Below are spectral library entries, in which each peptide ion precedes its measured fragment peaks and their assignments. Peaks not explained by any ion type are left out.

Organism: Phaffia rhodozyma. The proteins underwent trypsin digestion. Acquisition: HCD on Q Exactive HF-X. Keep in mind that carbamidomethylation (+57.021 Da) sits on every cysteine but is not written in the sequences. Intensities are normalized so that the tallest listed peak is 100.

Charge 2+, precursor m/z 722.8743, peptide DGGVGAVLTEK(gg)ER
175.12 22 y1
214.12 8 int(GGV)
215.14 9 int(LT)
228.13 20 int(VGA)
230.08 76 b3
301.15 22 a4
304.16 8 y2
329.14 13 b4
386.17 11 b5
429.21 9 a6
439.19 15 b6-18
457.20 28 b6
546.30 15 y3
556.27 14 b7
675.34 19 y4
776.39 64 y5
889.47 100 y6
988.54 53 y7
1059.58 23 y8
1116.60 93 y9
How sure: very strong

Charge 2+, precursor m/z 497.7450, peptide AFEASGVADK
120.08 68 imm. F
129.10 31 y1-18
130.09 11 y1-17
147.11 18 y1
191.12 100 a2
219.11 33 b2
333.18 25 y3
576.30 23 y6
647.33 39 y7
758.37 13 y8-18
776.38 48 y8
How sure: very strong